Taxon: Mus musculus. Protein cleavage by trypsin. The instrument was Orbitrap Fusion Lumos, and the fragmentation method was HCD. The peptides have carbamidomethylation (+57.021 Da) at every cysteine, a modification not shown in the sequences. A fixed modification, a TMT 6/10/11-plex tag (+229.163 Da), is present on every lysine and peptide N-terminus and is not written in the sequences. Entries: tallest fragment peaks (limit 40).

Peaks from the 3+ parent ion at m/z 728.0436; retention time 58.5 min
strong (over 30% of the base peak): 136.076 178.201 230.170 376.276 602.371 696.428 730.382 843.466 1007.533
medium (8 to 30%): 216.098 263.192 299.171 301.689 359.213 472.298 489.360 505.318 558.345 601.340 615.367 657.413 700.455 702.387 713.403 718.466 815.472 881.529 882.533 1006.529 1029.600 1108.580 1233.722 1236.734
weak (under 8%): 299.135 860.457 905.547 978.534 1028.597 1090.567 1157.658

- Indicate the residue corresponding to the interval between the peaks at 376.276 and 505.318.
  Subtraction gives 129.042, which matches the residue mass of glutamate (E) (129.043).

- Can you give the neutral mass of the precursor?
  The calculation (m/z − 1.00728) × 3 returns 2181.109 Da.

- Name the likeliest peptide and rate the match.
  EIEELYTNTEEPEK - 99%

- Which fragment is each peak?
  136.08 imm(Y), 216.10 internal TN, 230.17 cleaved tag, 301.69 y3 2+, 359.21 b1, 376.28 y1, 472.30 b2, 505.32 y2, 601.34 b3, 602.37 y3, 702.39 a4, 713.40 y4-H2O, 730.38 b4, 815.47 a5, 843.47 b5, 860.46 y5, 978.53 a6, 1006.53 b6, 1007.53 b6 M+1